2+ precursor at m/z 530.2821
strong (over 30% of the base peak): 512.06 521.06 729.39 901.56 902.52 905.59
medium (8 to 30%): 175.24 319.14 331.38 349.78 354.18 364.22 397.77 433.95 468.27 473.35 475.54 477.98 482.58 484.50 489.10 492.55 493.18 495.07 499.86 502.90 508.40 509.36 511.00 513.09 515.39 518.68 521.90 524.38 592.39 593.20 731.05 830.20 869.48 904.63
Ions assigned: 175.24 is y1, 331.38 is b1, 468.27 is b2, 493.18 is y4, 521.06 is precursor-H2O²⁺, 592.39 is y5, 729.39 is y6
Putative IDs:
  (+229.16)-THVC(+57.02)ASR | 0.98
Chemical formula: C40[13C]4H75N14[15N]O13S; Calculated monoisotopic mass: 1058.5494 Da; Precursor error: +0.2 ppm; Matched intensity: 25%; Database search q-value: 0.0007; Protein match: G domain-containing protein (PAPYR_382, A0ABQ8UYD6); Organism: Paratrimastix pyriformis; Order taken from the database: C4-S6

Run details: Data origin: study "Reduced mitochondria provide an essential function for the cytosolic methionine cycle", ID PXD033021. The sample was taken from Paratrimastix pyriformis. Conditions of this sample: material: cells; tmt channels: differential centrifugation subcellular fractions (LOPIT). Peptides were generated by digestion with trypsin. The peptide ions were fragmented by CID; the mass spectrometer was Orbitrap Fusion. Fragment m/z values are accurate only to about 0.5.